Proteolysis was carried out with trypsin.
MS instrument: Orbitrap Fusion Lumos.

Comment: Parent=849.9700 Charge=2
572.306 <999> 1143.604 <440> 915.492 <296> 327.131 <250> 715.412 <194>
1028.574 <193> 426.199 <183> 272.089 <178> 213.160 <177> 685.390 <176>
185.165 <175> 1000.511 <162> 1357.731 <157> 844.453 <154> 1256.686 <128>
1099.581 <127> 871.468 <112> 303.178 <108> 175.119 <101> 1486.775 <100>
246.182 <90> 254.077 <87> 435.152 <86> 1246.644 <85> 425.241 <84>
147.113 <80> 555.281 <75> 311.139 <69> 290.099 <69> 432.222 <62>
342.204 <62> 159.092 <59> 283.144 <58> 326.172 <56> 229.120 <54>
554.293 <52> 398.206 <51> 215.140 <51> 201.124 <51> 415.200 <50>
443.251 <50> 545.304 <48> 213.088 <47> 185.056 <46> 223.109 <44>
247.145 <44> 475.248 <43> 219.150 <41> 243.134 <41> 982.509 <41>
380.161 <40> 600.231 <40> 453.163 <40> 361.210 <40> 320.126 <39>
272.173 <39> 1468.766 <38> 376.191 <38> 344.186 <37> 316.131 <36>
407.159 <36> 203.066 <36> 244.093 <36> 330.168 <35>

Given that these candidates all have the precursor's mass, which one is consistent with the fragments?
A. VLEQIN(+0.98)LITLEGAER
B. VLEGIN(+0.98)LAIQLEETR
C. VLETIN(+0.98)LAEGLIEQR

Chosen: C (VLETIN(+0.98)LAEGLIEQR).

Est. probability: 99%
Fragment assignments: 175.12 y1, 303.18 y2, 432.22 y3, 545.30 y4, 715.41 y6, 844.45 y7, 915.49 y8, 1028.57 y9, 1143.60 y10, 572.31 y10 2+, 1256.69 y11, 1357.73 y12, 1486.78 y13, 213.16 b2, 342.20 b3, 443.25 b4, 1468.77 y13-H2O, 425.24 b4-H2O, 185.17 a2, 201.12 int. IN(+0.98)-CO, 215.14 int. TI, 229.12 int. IN(+0.98), 243.13 int. LE, 326.17 int. LET-H2O, 330.17 int. TIN(+0.98), 344.19 int. LET